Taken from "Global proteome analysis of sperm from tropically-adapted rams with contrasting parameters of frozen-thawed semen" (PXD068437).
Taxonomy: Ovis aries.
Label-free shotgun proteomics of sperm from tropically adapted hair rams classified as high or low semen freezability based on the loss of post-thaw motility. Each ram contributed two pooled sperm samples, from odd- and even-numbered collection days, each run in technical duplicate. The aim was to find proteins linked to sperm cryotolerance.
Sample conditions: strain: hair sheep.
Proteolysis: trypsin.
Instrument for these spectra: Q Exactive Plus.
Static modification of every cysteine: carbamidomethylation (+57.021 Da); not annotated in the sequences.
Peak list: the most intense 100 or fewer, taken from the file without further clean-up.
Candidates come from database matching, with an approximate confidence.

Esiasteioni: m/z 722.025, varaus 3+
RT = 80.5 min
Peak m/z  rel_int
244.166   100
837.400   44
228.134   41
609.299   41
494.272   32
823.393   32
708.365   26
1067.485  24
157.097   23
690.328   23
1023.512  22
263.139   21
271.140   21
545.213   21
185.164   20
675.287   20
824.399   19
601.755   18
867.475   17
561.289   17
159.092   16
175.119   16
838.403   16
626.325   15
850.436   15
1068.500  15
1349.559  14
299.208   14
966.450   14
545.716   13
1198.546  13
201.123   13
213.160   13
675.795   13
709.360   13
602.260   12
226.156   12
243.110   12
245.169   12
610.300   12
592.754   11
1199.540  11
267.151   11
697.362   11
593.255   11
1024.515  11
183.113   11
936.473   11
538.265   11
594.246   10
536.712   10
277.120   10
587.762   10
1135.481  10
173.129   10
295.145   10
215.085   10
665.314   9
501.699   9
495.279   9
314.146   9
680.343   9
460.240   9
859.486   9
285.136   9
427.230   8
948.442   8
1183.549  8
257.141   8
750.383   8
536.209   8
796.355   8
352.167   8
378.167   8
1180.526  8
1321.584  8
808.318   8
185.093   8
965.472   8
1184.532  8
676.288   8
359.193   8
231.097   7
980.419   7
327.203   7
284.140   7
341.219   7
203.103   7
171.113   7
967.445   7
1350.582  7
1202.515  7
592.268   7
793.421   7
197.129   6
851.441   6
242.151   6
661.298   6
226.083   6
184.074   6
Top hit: AAQLNQALGVMTEFETTDPK, high
Modified residues: none
Chemical formula: C93H150N24O33S
Matched intensity: 38%
Backbone bonds with an ion: 13 of 19
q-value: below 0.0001
Organism: Ovis aries
Neutral mass: 2163.053 Da
Peak annotations: 226.156: y2-H2O, 242.151: internal ALG, 244.166: y2, 245.169: y2 isotope, 271.140: b3, 314.146: internal NQA, 341.219: internal ALGV, 359.193: y3, 378.167: internal TEF, 427.230: internal AQLN, 460.240: y4, 561.289: y5, 609.299: b6-NH3, 610.300: b6-NH3 isotope, 626.325: b6, 680.343: b7-NH3, 690.328: y6, 697.362: b7, 793.421: b8-NH3, 837.400: y7, 838.403: y7 isotope, 850.436: b9-NH3, 851.441: b9-NH3 isotope, 867.475: b9, 948.442: y8-H2O, 966.450: y8, 967.445: y8 isotope, 1067.485: y9, 1180.526: y10-H2O, 1198.546: y10, 1199.540: y10 isotope